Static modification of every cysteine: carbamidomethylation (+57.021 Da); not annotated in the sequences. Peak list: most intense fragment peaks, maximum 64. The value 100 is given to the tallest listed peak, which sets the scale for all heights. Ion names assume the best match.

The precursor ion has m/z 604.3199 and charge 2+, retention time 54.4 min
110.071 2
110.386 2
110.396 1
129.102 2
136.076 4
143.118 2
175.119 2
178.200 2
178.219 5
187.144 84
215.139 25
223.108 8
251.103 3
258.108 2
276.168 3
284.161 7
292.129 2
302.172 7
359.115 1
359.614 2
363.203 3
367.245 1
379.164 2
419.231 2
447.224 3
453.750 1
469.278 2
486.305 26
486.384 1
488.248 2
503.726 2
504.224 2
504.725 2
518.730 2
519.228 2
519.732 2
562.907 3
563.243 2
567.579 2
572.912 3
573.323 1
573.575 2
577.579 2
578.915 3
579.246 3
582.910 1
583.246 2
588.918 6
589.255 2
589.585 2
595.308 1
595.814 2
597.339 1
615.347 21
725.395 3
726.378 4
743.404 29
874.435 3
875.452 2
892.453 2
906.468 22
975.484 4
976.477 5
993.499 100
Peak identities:
- immonium Y, 136.076
- a2, 187.144
- b2, 215.139
- internal SY-CO, 223.108
- internal SY, 251.103
- internal QE, 258.108
- y2, 276.168
- b3-H2O, 284.161
- internal YQ, 292.129
- b3, 302.172
- y6-H2O(2+), 363.203
- internal PLR, 367.245
- internal SYQ, 379.164
- b4-H2O, 447.224
- y4-NH3, 469.278
- y4, 486.305
- y8-H2O(2+), 488.248
- y5-H2O, 597.339
- y5, 615.347
- y6-H2O, 725.395
- y6-NH3, 726.378
- y6, 743.404
- y7, 906.468
- y8-H2O, 975.484
- y8-NH3, 976.477
- y8, 993.499
Sequence: TLSYQEPLRT
Conf.: confident
Could also be: nothing close
Chemical formula: C53H86N14O18
Matched intensity: 82%
Bond coverage: 6 of 9
Order not shown by the fragments: T1-L2, P7-L8, R9-T10

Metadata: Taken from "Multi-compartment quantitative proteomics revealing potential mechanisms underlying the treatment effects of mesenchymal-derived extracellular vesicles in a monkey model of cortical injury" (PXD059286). The sample material stems from Macaca mulatta. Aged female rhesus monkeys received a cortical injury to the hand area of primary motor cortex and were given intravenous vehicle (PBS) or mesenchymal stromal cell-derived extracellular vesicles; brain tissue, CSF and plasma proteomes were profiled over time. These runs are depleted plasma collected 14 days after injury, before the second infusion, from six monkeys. Conditions of this sample: material: depleted plasma; health: cortical injury of primary motor cortex; time: 14 days after injury (before second infusion). Proteins were proteolysed with trypsin. Note that the data were acquired on Orbitrap Fusion Lumos with HCD fragmentation.